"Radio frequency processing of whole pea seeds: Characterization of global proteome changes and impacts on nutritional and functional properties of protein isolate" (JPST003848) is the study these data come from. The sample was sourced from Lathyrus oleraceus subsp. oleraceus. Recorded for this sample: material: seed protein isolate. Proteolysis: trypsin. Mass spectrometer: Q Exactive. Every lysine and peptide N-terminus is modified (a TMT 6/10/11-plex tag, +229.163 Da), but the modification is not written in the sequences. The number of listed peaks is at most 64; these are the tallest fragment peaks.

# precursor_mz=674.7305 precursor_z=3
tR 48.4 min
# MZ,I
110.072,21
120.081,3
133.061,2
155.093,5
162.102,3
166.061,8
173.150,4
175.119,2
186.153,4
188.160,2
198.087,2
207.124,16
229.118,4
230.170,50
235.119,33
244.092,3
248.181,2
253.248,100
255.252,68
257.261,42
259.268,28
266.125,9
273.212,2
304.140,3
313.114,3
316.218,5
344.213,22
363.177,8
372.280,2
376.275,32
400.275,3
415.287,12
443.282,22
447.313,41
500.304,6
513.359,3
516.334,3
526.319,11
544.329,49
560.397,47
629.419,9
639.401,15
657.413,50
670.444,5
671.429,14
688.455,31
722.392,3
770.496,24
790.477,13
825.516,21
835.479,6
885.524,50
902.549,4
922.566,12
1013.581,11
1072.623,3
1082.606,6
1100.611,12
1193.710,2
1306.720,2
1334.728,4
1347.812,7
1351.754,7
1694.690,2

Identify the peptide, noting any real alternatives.
NVTILDQSPHQLAK
Probability: 0.99
Competing matches: none

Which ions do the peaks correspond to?
ion	m/z
immonium H	110.072
int PH-CO	207.124
int LD	229.118
tag ion	230.170
int PH	235.119
int DQ	244.092
int HQ	266.125
a(1)	316.218
b(1)	344.213
int PHQ	363.177
y(1)	376.275
a(2)	415.287
b(2)	443.282
y(2)	447.313
a(3)	516.334
b(3)-H2O	526.319
b(3)	544.329
y(3)	560.397
a(4)	629.419
b(4)-H2O	639.401
b(4)	657.413
y(4)-H2O	670.444
y(4)-NH3	671.429
y(4)	688.455
b(5)	770.496
y(5)	825.516
b(6)	885.524
y(6)	922.566
b(7)	1013.581
a(8)	1072.623
b(8)-H2O	1082.606
b(8)	1100.611
b(10)	1334.728

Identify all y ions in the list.
y1, y2, y3, y4, y5 and y6.